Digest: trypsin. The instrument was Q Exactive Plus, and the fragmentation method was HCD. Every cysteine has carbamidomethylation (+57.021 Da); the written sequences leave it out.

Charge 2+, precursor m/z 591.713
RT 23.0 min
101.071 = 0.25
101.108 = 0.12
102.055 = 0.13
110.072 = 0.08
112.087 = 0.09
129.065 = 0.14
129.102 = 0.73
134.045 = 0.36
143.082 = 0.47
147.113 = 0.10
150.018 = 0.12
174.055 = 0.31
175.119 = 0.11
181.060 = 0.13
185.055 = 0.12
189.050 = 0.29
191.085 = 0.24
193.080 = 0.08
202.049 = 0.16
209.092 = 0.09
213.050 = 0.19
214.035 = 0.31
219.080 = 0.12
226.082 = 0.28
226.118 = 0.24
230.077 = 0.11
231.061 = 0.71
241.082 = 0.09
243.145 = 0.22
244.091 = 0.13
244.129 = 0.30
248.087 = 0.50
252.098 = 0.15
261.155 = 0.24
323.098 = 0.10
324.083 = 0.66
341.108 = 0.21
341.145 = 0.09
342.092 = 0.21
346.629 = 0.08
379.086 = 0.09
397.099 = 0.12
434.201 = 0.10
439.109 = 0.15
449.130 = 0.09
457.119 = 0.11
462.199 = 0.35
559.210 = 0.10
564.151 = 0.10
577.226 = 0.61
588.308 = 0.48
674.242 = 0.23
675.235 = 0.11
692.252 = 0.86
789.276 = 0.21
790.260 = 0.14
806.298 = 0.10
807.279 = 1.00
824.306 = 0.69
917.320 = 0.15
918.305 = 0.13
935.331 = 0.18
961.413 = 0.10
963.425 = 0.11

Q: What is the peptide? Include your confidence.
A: KDW(diox)DDDQND (0.90)

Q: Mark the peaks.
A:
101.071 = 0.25 [Q immonium]
101.108 = 0.12 [a1]
102.055 = 0.13 [unassigned]
110.072 = 0.08 [unassigned]
112.087 = 0.09 [unassigned]
129.065 = 0.14 [unassigned]
129.102 = 0.73 [unassigned]
134.045 = 0.36 [y1]
143.082 = 0.47 [unassigned]
147.113 = 0.10 [unassigned]
150.018 = 0.12 [unassigned]
174.055 = 0.31 [unassigned]
175.119 = 0.11 [unassigned]
181.060 = 0.13 [unassigned]
185.055 = 0.12 [unassigned]
189.050 = 0.29 [unassigned]
191.085 = 0.24 [unassigned]
193.080 = 0.08 [unassigned]
202.049 = 0.16 [unassigned]
209.092 = 0.09 [unassigned]
213.050 = 0.19 [unassigned]
214.035 = 0.31 [unassigned]
219.080 = 0.12 [unassigned]
226.082 = 0.28 [unassigned]
226.118 = 0.24 [b2-H2O]
230.077 = 0.11 [y2-H2O]
231.061 = 0.71 [y2-NH3]
241.082 = 0.09 [unassigned]
243.145 = 0.22 [unassigned]
244.091 = 0.13 [int(DQ)]
244.129 = 0.30 [b2]
248.087 = 0.50 [y2]
252.098 = 0.15 [unassigned]
261.155 = 0.24 [unassigned]
323.098 = 0.10 [unassigned]
324.083 = 0.66 [unassigned]
341.108 = 0.21 [unassigned]
341.145 = 0.09 [unassigned]
342.092 = 0.21 [unassigned]
346.629 = 0.08 [b5++]
379.086 = 0.09 [unassigned]
397.099 = 0.12 [unassigned]
434.201 = 0.10 [a3]
439.109 = 0.15 [unassigned]
449.130 = 0.09 [int(DW(diox)D)]
457.119 = 0.11 [unassigned]
462.199 = 0.35 [b3]
559.210 = 0.10 [b4-H2O]
564.151 = 0.10 [unassigned]
577.226 = 0.61 [b4]
588.308 = 0.48 [unassigned]
674.242 = 0.23 [b5-H2O]
675.235 = 0.11 [unassigned]
692.252 = 0.86 [b5]
789.276 = 0.21 [unassigned]
790.260 = 0.14 [b6-NH3]
806.298 = 0.10 [unassigned]
807.279 = 1.00 [b6]
824.306 = 0.69 [unassigned]
917.320 = 0.15 [b7-H2O]
918.305 = 0.13 [b7-NH3]
935.331 = 0.18 [b7]
961.413 = 0.10 [unassigned]
963.425 = 0.11 [unassigned]

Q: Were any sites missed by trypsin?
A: missed=1; after K1.

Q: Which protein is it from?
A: T-complex protein 1 subunit theta (CCT8, P50990), residues 540 to 548.

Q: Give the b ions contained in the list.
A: b2, b3, b4, b5, b6 and b7.

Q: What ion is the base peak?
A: m/z 807.279 corresponds to b6, i.e. the first 6 residues (KDWDDD), charge 1+.